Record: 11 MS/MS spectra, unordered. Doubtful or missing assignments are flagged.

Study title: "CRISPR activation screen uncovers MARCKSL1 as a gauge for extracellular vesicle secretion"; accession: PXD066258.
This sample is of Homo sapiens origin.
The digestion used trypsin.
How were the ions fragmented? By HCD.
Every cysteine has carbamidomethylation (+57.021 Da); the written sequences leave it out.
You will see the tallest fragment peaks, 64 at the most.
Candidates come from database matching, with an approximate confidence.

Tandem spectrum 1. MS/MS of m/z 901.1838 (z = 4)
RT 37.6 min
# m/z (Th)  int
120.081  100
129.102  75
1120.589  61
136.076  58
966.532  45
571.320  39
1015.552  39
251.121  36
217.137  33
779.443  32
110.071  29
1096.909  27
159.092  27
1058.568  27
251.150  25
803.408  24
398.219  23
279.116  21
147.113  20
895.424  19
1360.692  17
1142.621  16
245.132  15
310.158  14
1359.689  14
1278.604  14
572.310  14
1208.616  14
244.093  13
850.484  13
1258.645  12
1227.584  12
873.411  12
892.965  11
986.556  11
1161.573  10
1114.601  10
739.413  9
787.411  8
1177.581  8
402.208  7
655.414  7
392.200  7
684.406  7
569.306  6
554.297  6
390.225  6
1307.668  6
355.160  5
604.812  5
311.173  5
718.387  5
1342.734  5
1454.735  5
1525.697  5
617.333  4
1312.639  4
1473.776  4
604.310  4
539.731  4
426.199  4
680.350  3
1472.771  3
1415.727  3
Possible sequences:
#1 MFILDRVEGDTCSLN(deam)EFTITGSTYAPIGEVHK - unlikely
Measured neutral mass: 3600.706 Da
What each peak is:
110.071	H immonium
120.081	F immonium
129.102	y1-H2O
136.076	Y immonium
147.113	y1
251.121	a2
279.116	b2
390.225	y7^2
392.200	b3
569.306	y5
680.350	y13^2
779.443	y7
787.411	y15^2
850.484	y8
1114.601	y10
1258.645	y12
1359.689	y13
1360.692	y13 iso1
1472.771	y14
1473.776	y14 iso1

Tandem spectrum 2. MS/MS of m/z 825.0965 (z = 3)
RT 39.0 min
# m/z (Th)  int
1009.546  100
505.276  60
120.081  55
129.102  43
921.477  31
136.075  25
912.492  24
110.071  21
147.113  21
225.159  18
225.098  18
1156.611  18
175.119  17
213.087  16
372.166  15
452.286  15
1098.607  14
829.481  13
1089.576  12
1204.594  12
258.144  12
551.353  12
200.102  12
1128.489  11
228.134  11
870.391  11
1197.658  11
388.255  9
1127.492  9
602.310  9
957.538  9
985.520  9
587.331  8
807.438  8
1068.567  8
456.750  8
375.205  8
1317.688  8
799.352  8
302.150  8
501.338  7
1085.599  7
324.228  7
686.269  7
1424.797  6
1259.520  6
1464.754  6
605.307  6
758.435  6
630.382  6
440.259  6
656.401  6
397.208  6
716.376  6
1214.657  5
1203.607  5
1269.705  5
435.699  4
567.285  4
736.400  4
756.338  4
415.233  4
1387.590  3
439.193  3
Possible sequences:
#1 LHLSGIDANPN(deam)ALFPPVEFPAPR - probable
From protein: Fatty acid synthase (FASN, P49327)
Residues: 803-825
Protein's organism: Homo sapiens
Measured neutral mass: 2472.268 Da
What each peak is:
110.071	H immonium
120.081	F immonium
175.119	y1
213.087	PN(deam) internal
258.144	LSG internal
397.208	PN(deam)AL internal
440.259	y4
456.750	y8^2
505.276	y9^2
567.285	b11^2
587.331	y5
716.376	y6
736.400	b7
807.438	b8
912.492	y8
921.477	b9
1009.546	y9
1156.611	y10
1204.594	b12
1269.705	y11
1317.688	b13
1464.754	b14

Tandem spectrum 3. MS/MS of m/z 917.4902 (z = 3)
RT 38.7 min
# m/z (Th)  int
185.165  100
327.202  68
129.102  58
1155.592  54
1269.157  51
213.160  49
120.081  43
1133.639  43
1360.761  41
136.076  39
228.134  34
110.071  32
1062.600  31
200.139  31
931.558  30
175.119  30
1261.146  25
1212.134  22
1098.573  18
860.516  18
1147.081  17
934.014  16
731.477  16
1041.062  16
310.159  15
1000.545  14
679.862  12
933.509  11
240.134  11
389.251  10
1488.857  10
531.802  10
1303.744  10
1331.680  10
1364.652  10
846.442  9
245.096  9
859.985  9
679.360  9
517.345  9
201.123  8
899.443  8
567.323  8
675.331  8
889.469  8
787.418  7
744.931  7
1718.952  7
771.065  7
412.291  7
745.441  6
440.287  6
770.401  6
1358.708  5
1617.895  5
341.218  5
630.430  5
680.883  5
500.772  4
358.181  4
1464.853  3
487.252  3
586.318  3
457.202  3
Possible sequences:
#1 VINLNDNTFTEKGAVAMAETLKTLR picked at isotope +1 - confident
From protein: Ran GTPase-activating protein 1 (RANGAP1, P46060)
Residues: 240-264
Protein's organism: Homo sapiens
Measured neutral mass: 2749.449 Da (M+1 peak)
What each peak is:
120.081	F immonium
175.119	y1
185.165	a2
200.139	IN-CO internal
213.160	b2
228.134	IN internal
327.202	b3
341.218	INL internal
389.251	y3
412.291	a4
440.287	b4
457.202	NLND internal
517.345	y4
531.802	y9^2
567.323	y10^2
630.430	y5
680.883	y13^2
731.477	y6
744.931	y14^2
846.442	y23^3
859.985	y16^2
860.516	y7
931.558	y8
933.509	y17^2
934.014	y17^2 iso1
1041.062	y19^2
1062.600	y9
1098.573	y20^2
1133.639	y10
1147.081	y21-NH3^2
1155.592	y21^2
1212.134	y22^2
1269.157	y23^2
1303.744	y12
1360.761	y13
1488.857	y14
1617.895	y15
1718.952	y16

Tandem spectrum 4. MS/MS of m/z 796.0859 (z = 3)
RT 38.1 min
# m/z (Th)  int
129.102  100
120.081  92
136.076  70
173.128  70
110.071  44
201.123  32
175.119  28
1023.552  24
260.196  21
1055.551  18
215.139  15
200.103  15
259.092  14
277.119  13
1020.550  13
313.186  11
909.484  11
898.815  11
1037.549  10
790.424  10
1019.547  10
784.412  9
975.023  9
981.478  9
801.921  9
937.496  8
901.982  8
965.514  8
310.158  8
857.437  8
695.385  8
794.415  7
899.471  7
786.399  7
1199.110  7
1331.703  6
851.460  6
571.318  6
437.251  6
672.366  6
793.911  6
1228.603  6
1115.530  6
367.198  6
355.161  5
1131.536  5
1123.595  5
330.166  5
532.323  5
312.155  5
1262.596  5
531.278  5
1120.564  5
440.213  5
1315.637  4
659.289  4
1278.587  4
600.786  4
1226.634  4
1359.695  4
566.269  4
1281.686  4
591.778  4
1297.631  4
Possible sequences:
#1 QALAEATVQ(deam)AAGMAATGVKELAQR - possible
#2 QALAEATVQAAGMAATGVKELAQ(deam)R - unlikely
Measured neutral mass: 2385.236 Da
What each peak is (best match):
175.119	y1
200.103	b2
313.186	b3
367.198	b4-NH3
784.412	b8
790.424	p-NH3^3
801.921	y16^2
851.460	y17^2
901.982	y18^2
937.496	y19^2
1037.549	y21^2
1055.551	b11
1297.631	b14-NH3
1331.703	y13

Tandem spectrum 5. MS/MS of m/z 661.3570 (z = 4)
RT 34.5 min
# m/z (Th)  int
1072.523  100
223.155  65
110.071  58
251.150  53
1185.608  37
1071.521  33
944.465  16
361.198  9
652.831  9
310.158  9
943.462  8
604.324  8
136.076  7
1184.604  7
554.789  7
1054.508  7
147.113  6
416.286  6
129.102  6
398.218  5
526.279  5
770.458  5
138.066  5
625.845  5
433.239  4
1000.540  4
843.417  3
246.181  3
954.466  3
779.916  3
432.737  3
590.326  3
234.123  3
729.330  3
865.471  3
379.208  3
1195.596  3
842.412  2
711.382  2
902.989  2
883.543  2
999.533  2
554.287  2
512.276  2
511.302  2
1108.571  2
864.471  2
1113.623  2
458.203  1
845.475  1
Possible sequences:
#1 IHFIEAQDLQGKDTYLK(bio)GLVK - probable
From protein: Extended synaptotagmin-2 (ESYT2, A0FGR8)
Residues: 389-409
Protein's organism: Homo sapiens
Measured neutral mass: 2641.399 Da
What each peak is:
110.071	H immonium
129.102	y1-H2O
136.076	Y immonium
147.113	y1
223.155	a2
246.181	y2
251.150	b2
398.218	b3
416.286	y4
511.302	b4
711.382	b6
770.458	y5
779.916	y12-NH3^2
883.543	y6
954.466	b8

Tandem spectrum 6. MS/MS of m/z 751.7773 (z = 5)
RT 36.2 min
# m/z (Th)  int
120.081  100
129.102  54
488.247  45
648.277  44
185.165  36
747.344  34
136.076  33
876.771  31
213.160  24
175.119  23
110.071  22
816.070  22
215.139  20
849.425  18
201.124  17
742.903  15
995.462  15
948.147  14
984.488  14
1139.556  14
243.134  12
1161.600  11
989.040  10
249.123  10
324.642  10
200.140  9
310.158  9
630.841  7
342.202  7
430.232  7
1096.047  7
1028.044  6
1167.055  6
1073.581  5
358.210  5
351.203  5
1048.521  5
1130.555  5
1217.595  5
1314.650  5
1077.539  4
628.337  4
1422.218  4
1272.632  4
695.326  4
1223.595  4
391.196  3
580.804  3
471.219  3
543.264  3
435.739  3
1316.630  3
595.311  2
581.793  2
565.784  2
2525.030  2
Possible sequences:
#1 LVLSYVREEAGKLDFCDGHSPAVTITFVCPSER picked at isotope +2 - probable
From protein: Cation-independent mannose-6-phosphate receptor (IGF2R, P11717)
Residues: 260-292
Protein's organism: Homo sapiens
Measured neutral mass: 3753.850 Da (M+2 peak)
What each peak is:
110.071	H immonium
120.081	F immonium
136.076	Y immonium
175.119	y1
185.165	a2
201.124	LS internal
213.160	b2
215.139	TI internal
249.123	TF internal
324.642	y5^2
391.196	y3
471.219	y4-NH3
488.247	y4
648.277	y5
747.344	y6
995.462	y8
1272.632	b23^2
1314.650	b24-NH3^2

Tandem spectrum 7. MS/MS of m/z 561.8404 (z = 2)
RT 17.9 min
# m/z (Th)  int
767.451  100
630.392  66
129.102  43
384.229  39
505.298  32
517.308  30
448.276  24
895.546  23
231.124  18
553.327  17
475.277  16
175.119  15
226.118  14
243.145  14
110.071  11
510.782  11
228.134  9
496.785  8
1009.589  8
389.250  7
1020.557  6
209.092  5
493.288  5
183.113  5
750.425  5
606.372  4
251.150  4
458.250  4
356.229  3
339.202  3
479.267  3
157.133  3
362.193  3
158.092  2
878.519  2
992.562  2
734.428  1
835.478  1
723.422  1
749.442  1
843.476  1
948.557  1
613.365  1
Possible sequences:
#1 INKHIQTLR - confident
From protein: Bifunctional ligase/repressor BirA (birA, P06709)
Residues: 36-44
Protein's organism: Escherichia coli
Measured neutral mass: 1121.666 Da
What each peak is:
110.071	H immonium
158.092	y1-NH3
175.119	y1
228.134	b2
243.145	NK internal
251.150	HI internal
339.202	b3-NH3
356.229	b3
384.229	y6^2
389.250	y3
448.276	y7^2
475.277	b4-H2O
493.288	b4
496.785	y8-NH3^2
505.298	y8^2
517.308	y4
553.327	p-NH3^2
606.372	b5
613.365	y5-NH3
630.392	y5
734.428	b6
749.442	y6-H2O
750.425	y6-NH3
767.451	y6
835.478	b7
878.519	y7-NH3
895.546	y7
948.557	b8
992.562	y8-NH3
1009.589	y8

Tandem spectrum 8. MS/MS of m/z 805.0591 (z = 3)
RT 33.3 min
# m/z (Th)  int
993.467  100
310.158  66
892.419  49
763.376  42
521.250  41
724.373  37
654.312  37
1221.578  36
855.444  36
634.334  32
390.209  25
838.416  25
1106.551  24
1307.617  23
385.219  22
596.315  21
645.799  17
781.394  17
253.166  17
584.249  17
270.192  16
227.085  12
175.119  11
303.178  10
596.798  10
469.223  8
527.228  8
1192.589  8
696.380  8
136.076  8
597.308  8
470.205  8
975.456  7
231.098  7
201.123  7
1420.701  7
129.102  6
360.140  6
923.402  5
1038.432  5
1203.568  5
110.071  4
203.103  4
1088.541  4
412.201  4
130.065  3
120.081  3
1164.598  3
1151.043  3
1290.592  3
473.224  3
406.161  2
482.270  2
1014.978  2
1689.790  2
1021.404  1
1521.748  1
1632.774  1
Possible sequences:
#1 IRDPNQGGK(bio)DITEEIMSGAR - probable
From protein: Eukaryotic translation initiation factor 4 gamma 1 (EIF4G1, Q04637)
Residues: 182-201
Protein's organism: Homo sapiens
Measured neutral mass: 2412.155 Da
What each peak is:
175.119	y1
203.103	TE-CO internal
231.098	TE internal
253.166	b2-NH3
270.192	b2
303.178	y3
360.140	TEE internal
385.219	b3
390.209	y4
412.201	GK(bio) internal
469.223	GGK(bio) internal
470.205	K(bio)D internal
473.224	ITEE internal
482.270	b4
521.250	y5
527.228	GK(bio)D internal
584.249	GGK(bio)D internal
596.315	b5
596.798	b9^2
634.334	y6
645.799	b10-NH3^2
654.312	b10^2
696.380	a6
724.373	b6
763.376	y7
781.394	b7
838.416	b8
892.419	y8
975.456	y9-H2O
993.467	y9
1014.978	y17^2
1088.541	y10-H2O
1106.551	y10
1164.598	a9
1192.589	b9
1203.568	y11-H2O
1221.578	y11
1290.592	b10-NH3
1307.617	b10
1420.701	b11
1521.748	b12
1632.774	y13
1689.790	y14

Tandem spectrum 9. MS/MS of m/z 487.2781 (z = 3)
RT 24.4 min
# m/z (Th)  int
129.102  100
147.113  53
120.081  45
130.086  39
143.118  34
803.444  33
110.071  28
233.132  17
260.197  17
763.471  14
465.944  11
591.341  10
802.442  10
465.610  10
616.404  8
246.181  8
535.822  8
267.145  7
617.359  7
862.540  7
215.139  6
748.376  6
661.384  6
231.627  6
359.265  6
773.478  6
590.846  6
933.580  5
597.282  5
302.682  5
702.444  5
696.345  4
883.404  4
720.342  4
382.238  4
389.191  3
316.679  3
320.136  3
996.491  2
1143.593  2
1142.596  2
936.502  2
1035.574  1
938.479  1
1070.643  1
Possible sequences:
#1 M(ox)IQHAVFKELVK picked at isotope +1 - confident
From protein: Signal recognition particle subunit SRP54 (SRP54, P61011)
Residues: 74-85
Protein's organism: Homo sapiens
Measured neutral mass: 1458.812 Da (M+1 peak)
What each peak is:
110.071	H immonium
120.081	F immonium
129.102	y1-H2O
130.086	y1-NH3
147.113	y1
233.132	a2
246.181	y2
359.265	y3
382.238	y6^2
465.610	p-CH4SO^3
465.944	p-CH4SO^3 iso1
535.822	y9^2
590.846	y10-H2O^2
591.341	y10-NH3^2
597.282	b5
616.404	y5
696.345	b6
763.471	y6
862.540	y7
933.580	y8
1070.643	y9

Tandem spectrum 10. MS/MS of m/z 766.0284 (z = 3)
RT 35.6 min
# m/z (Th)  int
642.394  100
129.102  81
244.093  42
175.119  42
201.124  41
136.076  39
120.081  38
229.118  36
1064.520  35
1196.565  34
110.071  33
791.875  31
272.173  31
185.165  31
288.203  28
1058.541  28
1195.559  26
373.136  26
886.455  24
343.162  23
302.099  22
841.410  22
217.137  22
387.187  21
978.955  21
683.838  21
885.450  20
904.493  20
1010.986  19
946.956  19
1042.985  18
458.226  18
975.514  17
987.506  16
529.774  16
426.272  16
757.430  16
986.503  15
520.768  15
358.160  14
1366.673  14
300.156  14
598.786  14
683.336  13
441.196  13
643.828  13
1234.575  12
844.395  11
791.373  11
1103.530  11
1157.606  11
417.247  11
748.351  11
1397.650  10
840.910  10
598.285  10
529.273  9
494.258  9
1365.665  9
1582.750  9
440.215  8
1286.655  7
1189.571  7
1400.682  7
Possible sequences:
#1 AGEDLEVSEGLMCFDPKELR picked at isotope +1 - confident
From protein: Activating signal cointegrator 1 complex subunit 3 (ASCC3, Q8N3C0)
Residues: 354-373
Protein's organism: Homo sapiens
Measured neutral mass: 2295.063 Da (M+1 peak)
What each peak is:
120.081	F immonium
175.119	y1
288.203	y2
300.156	EGL internal
302.099	GED internal
358.160	EDL internal
373.136	b4
387.187	SEGL internal
417.247	y3
598.285	y9^2
598.786	y9^2 iso1
642.394	y5
683.336	y11^2
683.838	y11^2 iso1
791.373	y13^2
791.875	y13^2 iso1
840.910	y14^2
841.410	y14^2 iso1
904.493	y7
1064.520	y8
1195.559	y9
1196.565	y9 iso1
1365.665	y11
1366.673	y11 iso1

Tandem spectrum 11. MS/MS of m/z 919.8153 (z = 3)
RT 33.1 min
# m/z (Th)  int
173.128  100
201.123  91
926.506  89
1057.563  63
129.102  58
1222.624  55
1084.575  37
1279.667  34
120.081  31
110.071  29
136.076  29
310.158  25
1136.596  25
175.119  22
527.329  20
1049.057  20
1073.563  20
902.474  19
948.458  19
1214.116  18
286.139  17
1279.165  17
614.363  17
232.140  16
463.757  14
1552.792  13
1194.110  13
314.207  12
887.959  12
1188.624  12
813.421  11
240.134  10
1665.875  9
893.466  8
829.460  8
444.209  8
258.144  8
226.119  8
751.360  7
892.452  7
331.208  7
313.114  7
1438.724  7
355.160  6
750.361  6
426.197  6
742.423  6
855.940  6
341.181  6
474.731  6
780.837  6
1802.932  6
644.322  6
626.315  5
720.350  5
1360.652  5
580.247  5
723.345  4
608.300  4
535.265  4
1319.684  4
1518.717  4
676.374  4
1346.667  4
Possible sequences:
#1 SLLGDSAPTLHLNK(bio)GTPSQSPVVGR - probable
From protein: Arf-GAP domain and FG repeat-containing protein 1 (AGFG1, P52594)
Residues: 162-186
Protein's organism: Homo sapiens
Measured neutral mass: 2756.424 Da
What each peak is:
110.071	H immonium
173.128	a2
175.119	y1
201.123	b2
232.140	y2
286.139	LGD internal
314.207	b3
331.208	y3
463.757	y9^2
527.329	y5
614.363	y6
626.315	b7-H2O
644.322	b7
676.374	PTLHLN internal
742.423	y7
829.460	y8
926.506	y9
1049.057	y18-NH3^2
1057.563	y18^2
1084.575	y11
1136.596	y20^2
1194.110	y21^2
1214.116	b22^2
1222.624	y22^2
1279.165	y23^2
1279.667	y23^2 iso1
1319.684	b13
1552.792	y13
1665.875	y14
1802.932	y15